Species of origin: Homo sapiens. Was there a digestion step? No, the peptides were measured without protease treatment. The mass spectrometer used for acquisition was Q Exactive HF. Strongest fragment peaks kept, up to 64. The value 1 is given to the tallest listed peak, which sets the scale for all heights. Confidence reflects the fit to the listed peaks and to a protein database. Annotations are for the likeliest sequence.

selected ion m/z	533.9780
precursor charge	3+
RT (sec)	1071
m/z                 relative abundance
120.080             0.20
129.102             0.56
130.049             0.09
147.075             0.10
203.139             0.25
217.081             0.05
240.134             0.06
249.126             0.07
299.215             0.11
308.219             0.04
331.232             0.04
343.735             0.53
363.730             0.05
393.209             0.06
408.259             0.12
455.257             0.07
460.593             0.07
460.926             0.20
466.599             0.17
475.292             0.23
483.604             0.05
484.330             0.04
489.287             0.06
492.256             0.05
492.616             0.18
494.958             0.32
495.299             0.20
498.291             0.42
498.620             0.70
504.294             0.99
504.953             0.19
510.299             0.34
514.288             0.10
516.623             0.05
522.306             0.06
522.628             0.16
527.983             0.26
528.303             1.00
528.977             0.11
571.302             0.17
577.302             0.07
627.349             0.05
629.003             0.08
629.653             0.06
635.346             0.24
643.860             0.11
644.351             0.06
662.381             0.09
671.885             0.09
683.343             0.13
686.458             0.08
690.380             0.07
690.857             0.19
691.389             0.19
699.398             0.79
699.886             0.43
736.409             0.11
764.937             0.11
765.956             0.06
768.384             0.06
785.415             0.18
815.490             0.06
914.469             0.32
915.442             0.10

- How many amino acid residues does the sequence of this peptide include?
  Peptide length = 13 residues.

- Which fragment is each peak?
  - 203.139: y2 +LA
- 331.232: y3 +K
- 308.219: y5++ +RK
- 686.458: y6 +A
- 343.735: y6++
- 408.259: y7++ +E
- 671.885: y11++
- 736.409: y12++ +E
- 785.415: b6
- 393.209: b6++
- 914.469: b7 +E
- 571.302: b9++ +AR
- 635.346: b10++ +K
- 699.398: b11++ +K
- 240.134: b2-H2O
- 768.384: b6-NH3
- 690.380: b11-H2O++
- 527.983: precursor-H2O+++
- 528.303: precursor-NH3+++

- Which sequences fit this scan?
  KERELEEARKKLA
Conf.: 0.99

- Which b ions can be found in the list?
  b6, b7, b9, b10 and b11.

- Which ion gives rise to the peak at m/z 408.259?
  The peak at m/z 408.259 is y7++: the last 7 residues (EARKKLA), charge 2+.